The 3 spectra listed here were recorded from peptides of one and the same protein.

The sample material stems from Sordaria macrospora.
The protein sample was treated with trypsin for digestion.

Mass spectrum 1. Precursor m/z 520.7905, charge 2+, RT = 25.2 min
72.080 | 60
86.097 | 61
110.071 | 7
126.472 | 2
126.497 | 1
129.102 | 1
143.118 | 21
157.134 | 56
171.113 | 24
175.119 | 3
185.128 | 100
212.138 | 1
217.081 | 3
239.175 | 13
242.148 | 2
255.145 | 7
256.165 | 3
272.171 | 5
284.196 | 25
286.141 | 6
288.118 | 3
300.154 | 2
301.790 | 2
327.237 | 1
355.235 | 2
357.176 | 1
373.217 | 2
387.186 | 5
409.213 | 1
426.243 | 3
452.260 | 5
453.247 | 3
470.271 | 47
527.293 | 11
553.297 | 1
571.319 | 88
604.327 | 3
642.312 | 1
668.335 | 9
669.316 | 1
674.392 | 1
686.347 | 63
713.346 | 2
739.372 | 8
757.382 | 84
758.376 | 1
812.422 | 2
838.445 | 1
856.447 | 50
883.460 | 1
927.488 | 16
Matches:
  LAVADTPTPR, 99%
Peak labels:
  175.119 y1
  272.171 y2
  373.217 y3
  470.271 y4
  686.347 y6
  757.382 y7
  856.447 y8
  927.488 y9
  185.128 b2
  284.196 b3
  355.235 b4
  255.145 y2-NH3
  452.260 y4-H2O
  453.247 y4-NH3
  668.335 y6-H2O
  669.316 y6-NH3
  739.372 y7-H2O
  838.445 y8-H2O
  553.297 b6-H2O
  157.134 a2
  327.237 a4
  143.118 int. AV-CO
  171.113 int. AV
  217.081 int. DT
  242.148 int. AVA
  286.141 int. VAD
  288.118 int. ADT
  300.154 int. TPT
  357.176 int. AVAD
  387.186 int. VADT
  72.080 imm. V
  86.097 imm. L/I

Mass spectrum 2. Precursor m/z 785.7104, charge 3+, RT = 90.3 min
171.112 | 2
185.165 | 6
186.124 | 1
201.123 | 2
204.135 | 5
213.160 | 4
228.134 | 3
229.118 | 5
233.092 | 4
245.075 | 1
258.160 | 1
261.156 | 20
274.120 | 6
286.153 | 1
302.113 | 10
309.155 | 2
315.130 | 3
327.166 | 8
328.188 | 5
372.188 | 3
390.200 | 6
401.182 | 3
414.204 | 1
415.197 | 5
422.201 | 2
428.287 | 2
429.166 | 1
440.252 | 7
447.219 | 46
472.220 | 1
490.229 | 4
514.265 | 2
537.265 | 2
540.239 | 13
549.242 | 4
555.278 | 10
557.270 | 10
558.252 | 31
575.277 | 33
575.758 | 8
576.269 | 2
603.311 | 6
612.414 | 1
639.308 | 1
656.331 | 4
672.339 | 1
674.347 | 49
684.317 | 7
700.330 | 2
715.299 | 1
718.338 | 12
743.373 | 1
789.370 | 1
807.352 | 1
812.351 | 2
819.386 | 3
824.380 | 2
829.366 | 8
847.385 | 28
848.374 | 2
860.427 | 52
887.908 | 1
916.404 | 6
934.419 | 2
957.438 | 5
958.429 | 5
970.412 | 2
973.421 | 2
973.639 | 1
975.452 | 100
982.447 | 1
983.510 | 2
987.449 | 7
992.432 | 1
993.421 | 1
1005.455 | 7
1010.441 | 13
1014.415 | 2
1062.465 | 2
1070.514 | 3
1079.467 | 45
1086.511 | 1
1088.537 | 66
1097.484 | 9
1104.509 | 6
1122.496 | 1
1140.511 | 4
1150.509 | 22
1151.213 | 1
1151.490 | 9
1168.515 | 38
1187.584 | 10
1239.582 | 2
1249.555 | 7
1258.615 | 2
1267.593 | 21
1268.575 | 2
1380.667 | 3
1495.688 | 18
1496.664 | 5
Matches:
  YPTQLDEYSAVIDWVQGEGGK, 95%
Peak labels:
  204.135 y2
  261.156 y3
  390.200 y4
  447.219 y5
  575.277 y6
  674.347 y7
  860.427 y8
  975.452 y9
  1088.537 y10
  819.386 y15^2+
  490.229 b4
  603.311 b5
  718.338 b6
  847.385 b7
  1010.441 b8
  1097.484 b9
  1168.515 b10
  1267.593 b11
  1380.667 b12
  1495.688 b13
  186.124 y2-H2O
  372.188 y4-H2O
  557.270 y6-H2O
  558.252 y6-NH3
  656.331 y7-H2O
  422.201 y8-NH3^2+
  957.438 y9-H2O
  958.429 y9-NH3
  1070.514 y10-H2O
  472.220 b4-H2O
  700.330 b6-H2O
  829.366 b7-H2O
  992.432 b8-H2O
  993.421 b8-NH3
  1079.467 b9-H2O
  1150.509 b10-H2O
  1151.490 b10-NH3
  982.447 a8
  1239.582 a11
  171.112 int. AV
  185.165 int. VI-CO
  201.123 int. LD-CO
  213.160 int. VI
  228.134 int. VQ
  229.118 int. LD
  245.075 int. DE
  258.160 int. WV-CO
  274.120 int. DW-CO
  286.153 int. WV
  302.113 int. DW
  309.155 int. PTQ-H2O
  315.130 int. QGE
  327.166 int. PTQ
  328.188 int. VID
  401.182 int. DWV
  415.197 int. IDW
  440.252 int. PTQL
  514.265 int. VIDW
  555.278 int. PTQLD
  684.317 int. PTQLDE

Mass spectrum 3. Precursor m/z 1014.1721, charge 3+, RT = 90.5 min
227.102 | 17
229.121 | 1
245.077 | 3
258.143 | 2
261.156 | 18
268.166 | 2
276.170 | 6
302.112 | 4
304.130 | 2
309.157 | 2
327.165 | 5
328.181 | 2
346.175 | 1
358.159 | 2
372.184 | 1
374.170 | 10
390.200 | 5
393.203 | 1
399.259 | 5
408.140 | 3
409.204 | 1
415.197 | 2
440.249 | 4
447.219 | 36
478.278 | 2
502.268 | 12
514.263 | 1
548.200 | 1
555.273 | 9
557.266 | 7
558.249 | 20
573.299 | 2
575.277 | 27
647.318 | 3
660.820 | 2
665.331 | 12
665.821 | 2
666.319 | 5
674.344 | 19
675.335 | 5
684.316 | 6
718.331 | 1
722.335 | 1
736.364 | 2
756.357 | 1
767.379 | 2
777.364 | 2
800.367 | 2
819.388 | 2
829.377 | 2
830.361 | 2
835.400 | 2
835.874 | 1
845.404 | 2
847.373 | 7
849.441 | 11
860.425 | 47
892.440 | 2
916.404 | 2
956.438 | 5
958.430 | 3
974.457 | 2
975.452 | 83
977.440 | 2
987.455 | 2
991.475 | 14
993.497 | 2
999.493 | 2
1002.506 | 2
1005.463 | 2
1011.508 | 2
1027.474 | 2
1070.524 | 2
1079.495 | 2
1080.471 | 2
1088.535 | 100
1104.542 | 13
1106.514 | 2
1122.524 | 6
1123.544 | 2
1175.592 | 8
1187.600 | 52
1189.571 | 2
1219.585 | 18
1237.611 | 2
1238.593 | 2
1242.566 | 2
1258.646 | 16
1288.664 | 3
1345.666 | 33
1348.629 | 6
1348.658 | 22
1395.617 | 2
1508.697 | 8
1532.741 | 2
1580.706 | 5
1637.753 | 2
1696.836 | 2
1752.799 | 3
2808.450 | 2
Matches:
  LAPEFKYPTQLDEYSAVIDWVQGEGGK, 99%
Peak labels:
  261.156 y3
  390.200 y4
  447.219 y5
  575.277 y6
  674.344 y7
  860.425 y8
  975.452 y9
  1088.535 y10
  1187.600 y11
  1258.646 y12
  1345.666 y13
  1637.753 y15
  819.388 y15^2+
  1752.799 y16
  849.441 b7
  1175.592 b10
  1532.741 b13
  372.184 y4-H2O
  557.266 y6-H2O
  558.249 y6-NH3
  958.430 y9-NH3
  1070.524 y10-H2O
  227.102 int. PE
  245.077 int. DE
  258.143 int. SAV
  276.170 int. FK
  302.112 int. DW
  309.157 int. PTQ-H2O
  327.165 int. PTQ
  358.159 int. LDE
  374.170 int. PEF
  408.140 int. DEY
  415.197 int. IDW
  440.249 int. PTQL
  502.268 int. PEFK
  514.263 int. VIDW
  555.273 int. PTQLD
  665.331 int. PEFKY
  684.316 int. PTQLDE

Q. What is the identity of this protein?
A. Alpha/beta hydrolase fold-3 domain-containing protein (SMACR_07896, A0A8S8ZJ97).

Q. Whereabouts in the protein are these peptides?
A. LAPEFKYPTQLDEYSAVIDWVQGEGGK (169-195), YPTQLDEYSAVIDWVQGEGGK (175-195), LAVADTPTPR (365-374).

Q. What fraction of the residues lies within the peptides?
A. That is 37 of 390 residues, so 9%.